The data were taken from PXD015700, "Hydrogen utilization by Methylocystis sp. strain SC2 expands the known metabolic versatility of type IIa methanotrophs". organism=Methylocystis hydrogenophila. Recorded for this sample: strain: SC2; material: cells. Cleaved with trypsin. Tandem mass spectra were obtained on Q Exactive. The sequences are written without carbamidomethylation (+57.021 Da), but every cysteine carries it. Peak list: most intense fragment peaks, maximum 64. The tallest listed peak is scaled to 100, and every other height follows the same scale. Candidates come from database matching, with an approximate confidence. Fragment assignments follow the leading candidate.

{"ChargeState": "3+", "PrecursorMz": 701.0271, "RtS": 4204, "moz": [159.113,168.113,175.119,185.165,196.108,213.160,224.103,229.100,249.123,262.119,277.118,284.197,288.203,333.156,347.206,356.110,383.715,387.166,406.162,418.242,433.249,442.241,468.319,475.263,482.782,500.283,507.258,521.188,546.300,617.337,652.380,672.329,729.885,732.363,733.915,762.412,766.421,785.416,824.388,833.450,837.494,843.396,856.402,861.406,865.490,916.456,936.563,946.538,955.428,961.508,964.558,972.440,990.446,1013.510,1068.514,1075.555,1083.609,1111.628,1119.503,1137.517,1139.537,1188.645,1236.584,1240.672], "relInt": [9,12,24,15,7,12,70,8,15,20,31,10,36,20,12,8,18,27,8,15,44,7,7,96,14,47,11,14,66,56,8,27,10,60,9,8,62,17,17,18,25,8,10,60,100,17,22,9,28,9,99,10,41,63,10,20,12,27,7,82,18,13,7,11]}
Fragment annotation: 175.12 -> y1; 347.21 -> y3; 418.24 -> y4; 475.26 -> y5; 546.30 -> y6; 617.34 -> y7; 732.36 -> y8; 861.41 -> y9; 990.45 -> y10; 1137.52 -> y11; 1236.58 -> y12; 442.24 -> b4; 652.38 -> b6; 766.42 -> b7; 383.72 -> b7++; 865.49 -> b8; 433.25 -> b8++; 964.56 -> b9; 482.78 -> b9++; 1111.63 -> b10; 1240.67 -> b11; 843.40 -> y9-H2O; 972.44 -> y10-H2O; 1119.50 -> y11-H2O; 837.49 -> a8; 936.56 -> a9; 249.12 -> internal FE-CO; 277.12 -> internal FE; 406.16 -> internal FEE; 521.19 -> internal FEED
Sequence: GEVRPINVVFEEDAAGAATR 99%
Modifications: none | Calculated monoisotopic mass: 2100.0600 Da | Intensity explained: 62%